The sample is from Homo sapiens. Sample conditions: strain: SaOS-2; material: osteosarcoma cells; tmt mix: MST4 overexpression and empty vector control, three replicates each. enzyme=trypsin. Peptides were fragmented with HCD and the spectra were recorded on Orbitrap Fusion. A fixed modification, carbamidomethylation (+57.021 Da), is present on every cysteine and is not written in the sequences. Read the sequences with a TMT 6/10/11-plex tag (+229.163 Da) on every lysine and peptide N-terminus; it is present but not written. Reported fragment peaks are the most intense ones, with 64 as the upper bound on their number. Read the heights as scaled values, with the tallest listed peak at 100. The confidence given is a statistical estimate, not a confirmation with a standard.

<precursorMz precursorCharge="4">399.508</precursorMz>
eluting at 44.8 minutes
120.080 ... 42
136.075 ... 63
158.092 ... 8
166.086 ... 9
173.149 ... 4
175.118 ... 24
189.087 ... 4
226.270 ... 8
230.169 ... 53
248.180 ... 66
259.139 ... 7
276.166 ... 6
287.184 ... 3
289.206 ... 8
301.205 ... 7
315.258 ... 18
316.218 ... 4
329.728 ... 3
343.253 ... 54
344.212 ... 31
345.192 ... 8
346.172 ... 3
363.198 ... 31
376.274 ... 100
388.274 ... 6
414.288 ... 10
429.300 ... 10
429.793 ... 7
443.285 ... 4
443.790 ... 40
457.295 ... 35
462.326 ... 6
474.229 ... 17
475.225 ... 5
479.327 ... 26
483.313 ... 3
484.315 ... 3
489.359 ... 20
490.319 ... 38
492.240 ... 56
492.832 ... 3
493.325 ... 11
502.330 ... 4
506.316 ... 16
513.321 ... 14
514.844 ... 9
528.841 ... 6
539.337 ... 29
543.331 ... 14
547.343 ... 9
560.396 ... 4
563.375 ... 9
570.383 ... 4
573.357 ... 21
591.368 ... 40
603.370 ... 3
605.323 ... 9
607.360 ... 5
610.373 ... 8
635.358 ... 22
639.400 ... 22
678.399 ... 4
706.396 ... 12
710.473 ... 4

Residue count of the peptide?
7 residues in total.

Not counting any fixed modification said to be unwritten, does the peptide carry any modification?
No, there is none to report.

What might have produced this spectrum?
- NLLEKYK, probability 98%

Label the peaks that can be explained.
136.075 (Imm-Y); 230.169 (whole tag); 316.218 (a1); 344.212 (b1); 376.274 (y1); 429.300 (a2); 457.295 (b2); 513.321 (y4++); 528.841 (b5++); 539.337 (y2); 570.383 (b3); 610.373 (b6++)

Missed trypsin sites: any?
1, namely after K5.

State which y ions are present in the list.
y1, y2 and y4.

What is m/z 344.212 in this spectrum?
Ion b1 is the peak at m/z 344.212: the first residue (N), charge 1+.